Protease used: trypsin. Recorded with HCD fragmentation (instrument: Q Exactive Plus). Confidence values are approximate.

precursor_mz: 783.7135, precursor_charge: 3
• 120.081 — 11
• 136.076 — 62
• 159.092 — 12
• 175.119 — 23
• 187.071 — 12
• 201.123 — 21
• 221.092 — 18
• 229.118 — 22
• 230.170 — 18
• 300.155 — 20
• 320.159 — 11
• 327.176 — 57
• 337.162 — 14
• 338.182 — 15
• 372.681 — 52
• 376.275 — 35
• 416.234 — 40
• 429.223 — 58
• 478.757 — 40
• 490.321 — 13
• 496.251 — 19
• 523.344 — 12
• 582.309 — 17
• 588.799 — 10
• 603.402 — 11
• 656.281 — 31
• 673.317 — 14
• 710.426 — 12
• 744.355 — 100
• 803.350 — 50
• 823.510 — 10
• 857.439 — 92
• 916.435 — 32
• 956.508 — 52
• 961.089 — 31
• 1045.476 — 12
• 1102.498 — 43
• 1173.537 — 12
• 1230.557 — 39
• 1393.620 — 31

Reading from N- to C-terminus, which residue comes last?
Arginine, i.e. R.

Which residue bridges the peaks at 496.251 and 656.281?
Between the peaks lies a gap of 160.030, matching cysteine (C) with carbamidomethylation, for which the residue mass is 160.031.

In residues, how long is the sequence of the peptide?
Residues: 19.

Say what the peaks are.
* 175.12 = y1
* 338.18 = y2
* 496.25 = y4
* 656.28 = y5
* 803.35 = y6
* 916.44 = y7
* 1045.48 = y8
* 1102.50 = y9
* 1173.54 = y10
* 1230.56 = y11
* 1393.62 = y12
* 416.23 = b2
* 673.32 = b4
* 744.36 = b5
* 857.44 = b6
* 956.51 = b7
* 187.07 = int GE
* 221.09 = int YG
* 300.16 = int GEL
* 320.16 = int VYG
* 120.08 = imm. F
* 136.08 = imm. Y
* 230.17 = whole tag

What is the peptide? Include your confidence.
[+229.1629]-ADPC[+57.0215]ALVYGAGELFC[+57.0215]SAYR
Match confidence: 99%
Also possible: none close

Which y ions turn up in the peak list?
y1, y2, y4, y5, y6, y7, y8, y9, y10, y11 and y12.

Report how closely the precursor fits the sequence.
The calculated value is m/z 783.7117, and the resulting error is +2.3 ppm.

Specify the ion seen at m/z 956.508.
Assignment for m/z 956.508: b7, i.e. the first 7 residues (ADPCALV), charge 1+.

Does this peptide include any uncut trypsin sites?
No.